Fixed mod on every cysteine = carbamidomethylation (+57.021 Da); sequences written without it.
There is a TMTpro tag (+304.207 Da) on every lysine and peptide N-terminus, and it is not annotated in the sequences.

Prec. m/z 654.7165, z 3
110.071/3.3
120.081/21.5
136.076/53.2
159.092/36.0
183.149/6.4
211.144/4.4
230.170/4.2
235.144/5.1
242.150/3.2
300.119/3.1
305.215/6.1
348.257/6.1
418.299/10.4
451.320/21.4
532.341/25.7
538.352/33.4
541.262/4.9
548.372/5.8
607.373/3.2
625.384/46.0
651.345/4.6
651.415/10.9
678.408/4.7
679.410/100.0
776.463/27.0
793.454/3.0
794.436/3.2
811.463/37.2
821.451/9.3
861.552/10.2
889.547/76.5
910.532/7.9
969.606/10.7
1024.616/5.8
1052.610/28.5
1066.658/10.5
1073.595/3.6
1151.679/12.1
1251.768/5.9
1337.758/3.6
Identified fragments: 451.32 -> y1 | 538.35 -> y2 | 625.38 -> y3 | 811.46 -> y4 | 910.53 -> y5 | 1073.60 -> y6 | 418.30 -> b1 | 532.34 -> b2 | 679.41 -> b3 | 776.46 -> b4 | 889.55 -> b5 | 1052.61 -> b6 | 1151.68 -> b7 | 1337.76 -> b8 | 607.37 -> y3-H2O | 793.45 -> y4-H2O | 794.44 -> y4-NH3 | 651.42 -> a3 | 861.55 -> a5 | 1024.62 -> a6 | 183.15 -> internal PI-CO | 211.14 -> internal PI | 120.08 -> immonium F | 136.08 -> immonium Y | 159.09 -> immonium W | 305.22 -> tag ion
Possible peptides:
  INFPIYVWSSK (confident, 99%)
Modified residues: only the fixed ones; Explained intensity: 88%; Bonds covered: 10 of 10; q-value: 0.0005; Protein: Endoplasmin (Hsp90b1, Q66HD0); Position in protein: 275-285; Protein's organism: Rattus norvegicus; Termini: one end was not made by the enzyme

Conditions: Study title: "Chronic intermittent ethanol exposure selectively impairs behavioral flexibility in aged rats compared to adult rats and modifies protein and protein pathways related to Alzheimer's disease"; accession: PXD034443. The analysed material came from Rattus norvegicus. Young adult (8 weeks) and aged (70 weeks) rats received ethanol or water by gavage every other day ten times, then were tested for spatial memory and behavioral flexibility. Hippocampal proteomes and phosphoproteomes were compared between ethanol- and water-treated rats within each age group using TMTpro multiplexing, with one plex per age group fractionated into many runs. Sample details: material: hippocampus; time: aged (70 weeks old at start); tmt mix: ethanol gavage and water gavage rats; fraction: 4. enzyme=trypsin. Note that the instrument was Q Exactive HF.